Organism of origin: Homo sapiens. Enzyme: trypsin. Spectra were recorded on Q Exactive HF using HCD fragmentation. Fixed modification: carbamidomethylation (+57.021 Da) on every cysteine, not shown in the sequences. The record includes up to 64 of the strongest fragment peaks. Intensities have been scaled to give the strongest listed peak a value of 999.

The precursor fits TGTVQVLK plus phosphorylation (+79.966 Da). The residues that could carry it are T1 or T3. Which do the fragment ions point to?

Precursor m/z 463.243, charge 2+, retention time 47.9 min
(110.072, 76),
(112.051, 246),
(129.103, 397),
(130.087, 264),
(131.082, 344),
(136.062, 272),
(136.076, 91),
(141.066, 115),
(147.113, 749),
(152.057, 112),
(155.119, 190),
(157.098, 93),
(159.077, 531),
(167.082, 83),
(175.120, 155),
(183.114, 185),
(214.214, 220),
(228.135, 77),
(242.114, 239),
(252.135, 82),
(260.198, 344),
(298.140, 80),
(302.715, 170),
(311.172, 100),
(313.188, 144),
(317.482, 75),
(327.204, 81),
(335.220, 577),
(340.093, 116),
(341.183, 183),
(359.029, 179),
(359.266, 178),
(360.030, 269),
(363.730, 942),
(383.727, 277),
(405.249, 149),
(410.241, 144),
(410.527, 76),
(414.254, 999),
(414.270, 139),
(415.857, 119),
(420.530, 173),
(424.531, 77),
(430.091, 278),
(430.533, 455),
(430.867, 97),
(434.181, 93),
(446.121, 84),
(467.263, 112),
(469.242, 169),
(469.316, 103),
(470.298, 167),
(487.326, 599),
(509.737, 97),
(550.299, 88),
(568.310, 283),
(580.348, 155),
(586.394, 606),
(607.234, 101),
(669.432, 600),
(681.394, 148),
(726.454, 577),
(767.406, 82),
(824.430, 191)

Take b2 at 159.077, y6 at 767.406 and y7 at 824.430: this evidence fits T3 and not T1. Position of the modification: T3. Written out: TGT(ph)VQVLK.

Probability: 0.99
Peak assignments:
129.103  y1-H2O
130.087  y1-NH3
131.082  a2
141.066  b2-H2O
147.113  y1
159.077  b2
228.135  internal-VQ
242.114  b3-H3PO4
260.198  y2
327.204  internal-VQV
335.220  y6-H3PO4++
340.093  b3
341.183  b4-H3PO4
359.266  y3
363.730  y7-H3PO4++
414.254  precursor-H3PO4++
469.242  b5-H3PO4
469.316  y4-H2O
470.298  y4-NH3
487.326  y4
568.310  b6-H3PO4
586.394  y5
669.432  y6-H3PO4
681.394  b7-H3PO4
726.454  y7-H3PO4
767.406  y6
824.430  y7